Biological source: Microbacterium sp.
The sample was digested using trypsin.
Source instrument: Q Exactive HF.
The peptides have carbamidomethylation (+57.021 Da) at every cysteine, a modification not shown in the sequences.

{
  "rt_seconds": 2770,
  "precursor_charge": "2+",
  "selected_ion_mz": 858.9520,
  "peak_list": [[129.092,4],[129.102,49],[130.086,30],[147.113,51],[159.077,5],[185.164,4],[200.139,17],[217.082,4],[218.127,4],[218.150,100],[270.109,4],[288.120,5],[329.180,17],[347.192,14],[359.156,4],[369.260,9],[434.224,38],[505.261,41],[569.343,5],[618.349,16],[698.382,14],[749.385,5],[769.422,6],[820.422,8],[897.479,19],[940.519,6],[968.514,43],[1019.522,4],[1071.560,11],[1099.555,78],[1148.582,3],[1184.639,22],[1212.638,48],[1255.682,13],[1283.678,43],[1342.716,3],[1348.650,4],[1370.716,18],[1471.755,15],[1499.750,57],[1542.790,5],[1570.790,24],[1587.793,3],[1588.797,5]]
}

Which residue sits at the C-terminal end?
Residue: lysine (K).

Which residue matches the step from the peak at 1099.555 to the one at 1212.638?
The residue mass of leucine or isoleucine (L/I) is 113.084, which matches the gap of 113.083.

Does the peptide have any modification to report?
None.

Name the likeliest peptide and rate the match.
* VLRAEEAQAMIASEAK: confident

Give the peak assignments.
y1-H2O: 129.102
y1-NH3: 130.086
y1: 147.113
AS internal: 159.077
a2: 185.164
y2-H2O: 200.139
SE internal: 217.082
y2: 218.150
ASE-H2O internal: 270.109
ASE internal: 288.120
y3-H2O: 329.180
y3: 347.192
ASEA internal: 359.156
b3: 369.260
y4: 434.224
y5: 505.261
b5: 569.343
y6: 618.349
b6: 698.382
y7: 749.385
b7: 769.422
y8: 820.422
b8: 897.479
a9: 940.519
b9: 968.514
y10: 1019.522
a10: 1071.560
b10: 1099.555
a11: 1184.639
b11: 1212.638
a12: 1255.682
b12: 1283.678
a13: 1342.716
y13: 1348.650
b13: 1370.716
a14: 1471.755
b14: 1499.750
a15: 1542.790
b15: 1570.790

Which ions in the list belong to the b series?
b3, b5, b6, b7, b8, b9, b10, b11, b12, b13, b14 and b15.